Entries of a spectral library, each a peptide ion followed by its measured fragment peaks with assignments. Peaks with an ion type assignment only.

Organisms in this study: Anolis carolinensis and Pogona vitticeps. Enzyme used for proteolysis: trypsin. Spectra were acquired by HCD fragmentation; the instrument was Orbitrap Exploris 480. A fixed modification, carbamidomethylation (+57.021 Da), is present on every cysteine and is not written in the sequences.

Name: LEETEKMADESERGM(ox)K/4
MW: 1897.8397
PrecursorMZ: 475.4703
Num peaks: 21
129.103 100 y1-H2O
147.114 16 y1
215.141 58 a2
243.136 22 b2
426.696 9 y7++
484.212 10 y8++
487.732 16 y9-CH4SO++
509.899 21 y13+++
519.735 23 y9++
552.914 19 y14+++
553.253 31 y10-CH4SO++
585.254 24 y10++
595.937 10 y15+++
617.303 16 y11-CH4SO++
649.303 16 y11++
659.348 16 y6-CH4SO
723.350 12 y6
764.348 18 y13++
852.389 9 y7
974.459 18 y9-CH4SO
1038.457 10 y9
Certainty: high, 99%

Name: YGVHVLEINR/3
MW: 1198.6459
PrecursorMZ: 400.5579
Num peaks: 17
110.072 33 H immonium
136.076 100 Y immonium
175.119 7 y1
209.140 8 internal-VH-CO
237.136 11 internal-VH
294.158 21 internal-GVH
393.227 9 internal-GVHV
402.248 17 y3
440.755 20 y7++
457.221 8 b4
513.281 5 b9++
518.804 10 y9++
531.293 20 y4
556.299 5 b5
644.376 54 y5
743.447 35 y6
880.509 7 y7
Certainty: high, 99%